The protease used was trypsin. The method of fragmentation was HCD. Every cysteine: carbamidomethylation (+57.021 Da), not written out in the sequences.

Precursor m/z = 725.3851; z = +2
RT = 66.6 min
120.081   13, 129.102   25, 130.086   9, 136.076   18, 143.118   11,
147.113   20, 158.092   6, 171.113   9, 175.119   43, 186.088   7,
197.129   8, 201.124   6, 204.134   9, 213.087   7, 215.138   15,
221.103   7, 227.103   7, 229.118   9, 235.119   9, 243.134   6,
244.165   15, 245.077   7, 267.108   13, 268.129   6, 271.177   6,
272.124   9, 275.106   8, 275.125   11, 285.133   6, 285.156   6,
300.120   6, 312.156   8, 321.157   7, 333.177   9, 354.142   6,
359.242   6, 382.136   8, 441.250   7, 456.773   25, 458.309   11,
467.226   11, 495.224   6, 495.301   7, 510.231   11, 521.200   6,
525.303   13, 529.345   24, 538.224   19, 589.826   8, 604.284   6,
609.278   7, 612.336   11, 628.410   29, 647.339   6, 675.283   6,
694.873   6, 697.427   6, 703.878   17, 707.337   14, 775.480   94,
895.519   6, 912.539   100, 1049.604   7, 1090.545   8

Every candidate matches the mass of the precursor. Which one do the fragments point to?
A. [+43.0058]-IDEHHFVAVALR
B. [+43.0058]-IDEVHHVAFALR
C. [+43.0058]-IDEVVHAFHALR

[+43.0058]-IDEHHFVAVALR, option A. How many b and y ions match? 15 for A, 7 for B and 7 for C.

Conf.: 0.99
Peaks accounted for: y(1) = 175.119, y(3) = 359.242, y(4) = 458.309, y(5) = 529.345, y(6) = 628.410, y(7) = 775.480, y(8) = 912.539, y(8)++ = 456.773, y(9) = 1049.604, y(9)++ = 525.303, y(10)++ = 589.826, y(11)++ = 647.339, b(2) = 272.124, b(4) = 538.224, b(5) = 675.283, y(1)-NH3 = 158.092, y(2)-NH3 = 271.177, y(8)-NH3 = 895.519, a(1) = 129.102, a(4) = 510.231, int(VA-CO) = 143.118, int(VA) = 171.113, int(DE) = 245.077, int(EH) = 267.108, int(HH) = 275.125, int(HF) = 285.133, int(DEH) = 382.136, immonium F = 120.081